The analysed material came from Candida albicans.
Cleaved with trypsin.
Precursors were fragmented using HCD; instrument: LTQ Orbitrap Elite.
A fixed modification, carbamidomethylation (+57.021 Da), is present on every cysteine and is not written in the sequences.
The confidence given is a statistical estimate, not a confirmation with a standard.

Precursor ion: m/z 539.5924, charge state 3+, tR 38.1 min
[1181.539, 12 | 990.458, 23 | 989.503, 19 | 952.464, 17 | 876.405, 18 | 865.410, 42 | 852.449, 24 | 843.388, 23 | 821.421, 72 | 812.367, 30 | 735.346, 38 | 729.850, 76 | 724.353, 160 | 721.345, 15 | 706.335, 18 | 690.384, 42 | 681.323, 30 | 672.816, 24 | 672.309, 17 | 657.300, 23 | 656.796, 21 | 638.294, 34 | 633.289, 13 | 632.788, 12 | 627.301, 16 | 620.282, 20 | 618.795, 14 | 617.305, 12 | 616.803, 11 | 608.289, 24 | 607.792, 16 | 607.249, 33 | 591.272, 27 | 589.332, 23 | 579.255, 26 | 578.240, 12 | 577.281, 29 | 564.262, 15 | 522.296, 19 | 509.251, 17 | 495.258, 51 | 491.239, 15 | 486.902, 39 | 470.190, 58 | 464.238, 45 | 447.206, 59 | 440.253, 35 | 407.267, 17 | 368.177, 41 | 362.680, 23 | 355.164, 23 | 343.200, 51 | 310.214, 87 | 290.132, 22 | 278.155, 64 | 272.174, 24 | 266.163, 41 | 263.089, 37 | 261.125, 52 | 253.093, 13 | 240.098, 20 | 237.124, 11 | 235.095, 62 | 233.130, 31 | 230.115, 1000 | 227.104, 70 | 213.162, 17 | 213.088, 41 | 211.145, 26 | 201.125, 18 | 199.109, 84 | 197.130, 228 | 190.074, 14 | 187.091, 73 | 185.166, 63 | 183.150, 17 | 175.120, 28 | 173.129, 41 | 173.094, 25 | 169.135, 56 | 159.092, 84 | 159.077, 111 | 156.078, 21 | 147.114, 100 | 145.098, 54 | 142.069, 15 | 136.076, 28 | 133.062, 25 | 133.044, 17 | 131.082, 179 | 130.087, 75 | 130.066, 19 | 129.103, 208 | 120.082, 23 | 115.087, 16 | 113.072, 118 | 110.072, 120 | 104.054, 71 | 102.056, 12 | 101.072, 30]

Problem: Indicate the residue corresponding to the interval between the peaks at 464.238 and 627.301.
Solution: They sit 163.063 apart, and that matches tyrosine (Y) (residue mass 163.063).

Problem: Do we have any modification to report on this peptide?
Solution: Modifications to report: none.

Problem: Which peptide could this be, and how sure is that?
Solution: GTPEQDHKPYWMK [0.99]

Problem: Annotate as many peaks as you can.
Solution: {"immonium Q": 101.072, "immonium E": 102.056, "immonium M": 104.054, "immonium H": 110.072, "y1-H2O+": 129.103, "y1-NH3+": 130.087, "a2+": 131.082, "immonium Y": 136.076, "y1+": 147.114, "b2+": 159.077, "immonium W": 159.092, "y2-NH3+": 261.125, "y2+": 278.155, "int(PEQ)": 355.164, "y5++": 362.680, "int(PYW)": 447.206, "y3+": 464.238, "int(PEQD)": 470.190, "y11+++": 486.902, "y7++": 495.258, "int(QDHK)": 509.251, "int(PEQDH)": 607.249, "y9-H2O++": 607.792, "y9-NH3++": 608.289, "y9++": 616.803, "y9++ iso1": 617.305, "y4+": 627.301, "y10-NH3++": 672.816, "y10++": 681.323, "y5+": 724.353, "y11++": 729.850, "int(PEQDHK)": 735.346, "y6+": 852.449, "y7+": 989.503}